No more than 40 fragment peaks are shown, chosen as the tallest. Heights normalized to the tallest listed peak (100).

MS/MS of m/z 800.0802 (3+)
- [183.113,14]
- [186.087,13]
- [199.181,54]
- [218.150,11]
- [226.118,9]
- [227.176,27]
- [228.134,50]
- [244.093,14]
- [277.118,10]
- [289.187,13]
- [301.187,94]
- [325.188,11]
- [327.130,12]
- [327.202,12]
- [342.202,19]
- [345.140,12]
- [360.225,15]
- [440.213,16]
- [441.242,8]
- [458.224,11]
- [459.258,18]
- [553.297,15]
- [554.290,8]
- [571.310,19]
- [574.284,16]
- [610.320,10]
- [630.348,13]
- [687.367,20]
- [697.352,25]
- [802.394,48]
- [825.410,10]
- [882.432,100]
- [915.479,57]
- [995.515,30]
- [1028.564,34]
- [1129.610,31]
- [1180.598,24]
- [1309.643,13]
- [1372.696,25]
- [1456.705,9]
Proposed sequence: GAVVTTASIAAFEGQIGQSSYAAAK
Posterior probability: 99%
Mods: none | Molecular formula: C105H168N28O36 | Mass error: +0.5 ppm | Backbone bonds with an ion: 14 of 24 | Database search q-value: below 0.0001 | Source protein: 3-hydroxyacyl-CoA dehydrogenase type II (Short-chain type dehydrogenase/reductase) (FRAAL3518, Q0RJZ9) | Location: 142-166 | Order taken from the database: G1-V3, T5-S8, I9-A11, G14-Q15, S20-Y21, A24-K25
Explained peaks:
- y2, 218.150
- b3, 228.134
- y3, 289.187
- b4, 327.202
- y4, 360.225
- y6, 610.320
- b8, 687.367
- y7, 697.352
- y8, 825.410
- y9, 882.432
- y10, 995.515
- y12, 1180.598
- y13, 1309.643
- y14, 1456.705
Another precursor seems to contribute: LLDQTLIDLDGTPGK [z=2] - b2 227.176, y3 301.187, b3 342.202, y5 459.258, b5 571.310, y6 574.284, y8 802.394, y9 915.479, y10 1028.564, y11 1129.610, y13 1372.696

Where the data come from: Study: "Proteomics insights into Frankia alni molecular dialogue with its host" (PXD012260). Source organism: Frankia alni ACN14a. The sample: strain: ACN14a. Cleaved with trypsin. Source instrument: Q Exactive.